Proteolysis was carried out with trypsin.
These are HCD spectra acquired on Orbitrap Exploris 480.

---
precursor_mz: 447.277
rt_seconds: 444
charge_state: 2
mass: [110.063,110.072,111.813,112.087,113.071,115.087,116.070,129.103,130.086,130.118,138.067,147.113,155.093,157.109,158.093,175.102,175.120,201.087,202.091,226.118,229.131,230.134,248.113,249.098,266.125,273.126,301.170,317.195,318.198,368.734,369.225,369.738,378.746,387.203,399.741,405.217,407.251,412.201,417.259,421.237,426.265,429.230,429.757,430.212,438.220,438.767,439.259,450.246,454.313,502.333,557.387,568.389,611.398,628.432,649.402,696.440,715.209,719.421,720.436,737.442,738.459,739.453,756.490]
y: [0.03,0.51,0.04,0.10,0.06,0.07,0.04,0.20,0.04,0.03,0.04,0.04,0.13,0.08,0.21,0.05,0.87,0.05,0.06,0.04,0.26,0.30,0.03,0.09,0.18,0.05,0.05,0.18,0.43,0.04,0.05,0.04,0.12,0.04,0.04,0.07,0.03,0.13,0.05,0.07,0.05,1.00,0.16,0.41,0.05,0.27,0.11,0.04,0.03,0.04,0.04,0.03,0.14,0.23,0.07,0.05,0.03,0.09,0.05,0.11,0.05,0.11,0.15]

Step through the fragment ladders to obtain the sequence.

The neutral mass calculated from the precursor m/z 447.277 and charge 2+ is 892.539 Da.

y ladder (C-terminus first), start = water + proton (19.018):
y1 175.120: +156.102 = R
y? 557.387: +382.267 = a gap, not read here
y? 628.432: +71.045 = A
y? 756.490: +128.058 = Q
Between the last y ion and the whole peptide (MH+): 137.06 = H

From the N-terminus, the b series, with one proton (1.007) as its origin:
b2 266.125: +265.118 = a gap that may be H + Q (this step gives no order)
b4 450.246: +184.121 = a gap that may be A + L/I (this step gives no order)
b6 719.421: +269.175 = a gap that may be L/I + R (this step gives no order)
Delta mass, final b ion to full peptide (MH+ minus water): 156.12 = R

Joining the ladders at b 450.246 and y 557.387: 113.08 = L/I

These steps get as far as HQAL{269.175}R, leaving the gaps open. Each L may be isoleucine.

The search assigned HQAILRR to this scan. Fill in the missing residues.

Gap 269.175 -> LR (269.185)
Peptide mass: 892.536 Da (calculated).

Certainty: high
Fragment matches: imm. H = 110.07; imm. R-NH3 = 112.09; y1-H2O = 157.11; y1-NH3 = 158.09; y1 = 175.12; b2-H2O = 248.11; b2-NH3 = 249.10; b2 = 266.13; y6++ = 378.75; p-NH3++ = 438.77; b4 = 450.25; internal-AILR = 454.31; y4 = 557.39; y5-NH3 = 611.40; y5 = 628.43; b6 = 719.42; y6-NH3 = 739.45; y6 = 756.49